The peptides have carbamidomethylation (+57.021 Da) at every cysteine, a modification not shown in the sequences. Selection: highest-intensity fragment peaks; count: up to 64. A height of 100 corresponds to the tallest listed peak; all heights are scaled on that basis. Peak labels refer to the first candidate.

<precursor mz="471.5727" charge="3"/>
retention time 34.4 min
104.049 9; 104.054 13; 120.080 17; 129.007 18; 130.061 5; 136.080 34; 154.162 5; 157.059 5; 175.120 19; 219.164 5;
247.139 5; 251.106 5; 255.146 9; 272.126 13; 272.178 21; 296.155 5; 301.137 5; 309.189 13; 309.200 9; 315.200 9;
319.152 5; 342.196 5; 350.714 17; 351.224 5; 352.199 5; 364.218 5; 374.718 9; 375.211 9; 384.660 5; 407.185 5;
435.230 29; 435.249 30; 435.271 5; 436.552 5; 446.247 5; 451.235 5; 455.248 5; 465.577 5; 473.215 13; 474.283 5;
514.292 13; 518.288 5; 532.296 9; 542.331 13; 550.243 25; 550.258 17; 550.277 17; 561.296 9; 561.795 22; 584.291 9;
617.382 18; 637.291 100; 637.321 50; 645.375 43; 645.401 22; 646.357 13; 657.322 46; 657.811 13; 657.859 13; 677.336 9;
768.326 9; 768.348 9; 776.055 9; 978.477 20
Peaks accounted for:
| m/z | ion |
|---|---|
| 104.054 | immonium M |
| 120.080 | immonium F |
| 175.120 | y1 |
| 247.139 | b2 |
| 255.146 | y2-NH3 |
| 272.178 | y2 |
| 319.152 | y5++ |
| 384.660 | y6++ |
| 435.230 | y3 |
| 465.577 | precursor-H2O+++ |
| 514.292 | b4-H2O |
| 532.296 | b4 |
| 550.258 | y4 |
| 617.382 | a5 |
| 637.291 | y5 |
| 645.375 | b5 |
| 657.322 | y10++ |
| 768.326 | y6 |
| 978.477 | b8 |
Proposed sequence: VFRELMSDYPR
Match confidence: confident
Competing matches: -
PTMs: none
Formula: C63H97N17O18S
Error: +3.1 ppm
Intensity explained: 44%
Measured neutral mass: 1411.696 Da

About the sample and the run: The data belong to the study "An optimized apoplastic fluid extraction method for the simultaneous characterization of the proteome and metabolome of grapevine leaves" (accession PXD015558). Species of origin: Vitis vinifera. Apoplastic fluid from vacuum-infiltrated leaves; proteins precipitated with ammonium acetate in methanol, separated by 1D gel into two fractions, in-gel trypsin digestion; nanoLC425 Eksigent coupled to a TripleTOF 6600, search against NCBI Vitis vinifera. The protein sample was treated with trypsin for digestion. MS instrument: TripleTOF 6600.